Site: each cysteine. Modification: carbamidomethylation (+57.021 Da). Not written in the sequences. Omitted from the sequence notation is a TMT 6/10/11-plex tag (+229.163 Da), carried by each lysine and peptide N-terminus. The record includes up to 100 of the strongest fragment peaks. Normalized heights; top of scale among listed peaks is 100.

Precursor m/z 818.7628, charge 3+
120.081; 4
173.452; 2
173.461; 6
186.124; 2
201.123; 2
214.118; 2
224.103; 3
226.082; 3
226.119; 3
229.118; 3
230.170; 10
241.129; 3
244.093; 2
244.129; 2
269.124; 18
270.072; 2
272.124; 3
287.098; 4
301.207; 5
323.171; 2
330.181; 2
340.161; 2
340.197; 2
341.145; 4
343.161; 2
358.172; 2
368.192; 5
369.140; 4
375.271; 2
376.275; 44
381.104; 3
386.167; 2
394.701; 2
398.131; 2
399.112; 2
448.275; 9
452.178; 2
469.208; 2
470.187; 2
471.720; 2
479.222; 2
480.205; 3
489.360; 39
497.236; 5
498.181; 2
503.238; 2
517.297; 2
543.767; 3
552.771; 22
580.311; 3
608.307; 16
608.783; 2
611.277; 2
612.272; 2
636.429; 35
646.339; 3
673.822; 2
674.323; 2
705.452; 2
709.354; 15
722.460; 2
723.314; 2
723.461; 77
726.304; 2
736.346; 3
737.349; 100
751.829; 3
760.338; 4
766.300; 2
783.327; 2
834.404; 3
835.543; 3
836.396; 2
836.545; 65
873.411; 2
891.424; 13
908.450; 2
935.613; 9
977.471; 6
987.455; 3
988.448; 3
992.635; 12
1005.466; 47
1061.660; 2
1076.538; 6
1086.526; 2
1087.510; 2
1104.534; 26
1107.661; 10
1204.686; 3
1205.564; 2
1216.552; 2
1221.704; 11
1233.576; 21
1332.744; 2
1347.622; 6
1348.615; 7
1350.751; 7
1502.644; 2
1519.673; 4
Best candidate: AFCEPGNVENN[+0.9840]GVLSFIK - secure, 99%
Calculated monoisotopic mass: 2453.2666 Da; Mass error: -0.0 ppm; Matched intensity: 84%; Bond coverage: 17 of 17; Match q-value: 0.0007; Organism: Homo sapiens; Measured neutral mass: 2453.267 Da; Order not fixed by the main ion series: none
Matched peaks: 120.08 (imm. F), 186.12 (int. NV-28), 201.12 (int. LS), 214.12 (int. NV), 226.08 (int. EN-18), 229.12 (int. VE), 230.17 (cleaved tag), 244.09 (int. EN), 269.12 (int. PGN), 272.12 (int. N[+0.9840]GV), 287.10 (int. NN[+0.9840]G), 301.21 (b1), 343.16 (int. NVE), 368.19 (int. PGNV), 376.28 (y1), 386.17 (int. NN[+0.9840]GV), 448.28 (b2), 489.36 (y2), 497.24 (int. PGNVE), 580.31 (a3), 608.31 (b3), 611.28 (int. PGNVEN), 636.43 (y3), 705.45 (y4-18), 709.35 (a4), 723.46 (y4), 737.35 (b4), 834.40 (b5), 836.55 (y5), 873.41 (b6-18), 891.42 (b6), 935.61 (y6), 977.47 (a7), 987.46 (b7-18), 988.45 (b7-17), 992.64 (y7), 1005.47 (b7), 1076.54 (a8), 1086.53 (b8-18), 1087.51 (b8-17), 1104.53 (b8), 1107.66 (y8), 1204.69 (y9-17), 1216.55 (b9-17), 1221.70 (y9), 1233.58 (b9), 1332.74 (y10-18), 1347.62 (b10), 1348.62 (b10 13C), 1350.75 (y10), 1502.64 (b12-17), 1519.67 (b12)

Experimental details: The sample is from Homo sapiens. Conditions of this sample: material: sperm from semen; clinical group: normal. The digesting enzyme was trypsin. Tandem mass spectra were obtained on Orbitrap Fusion by means of HCD fragmentation.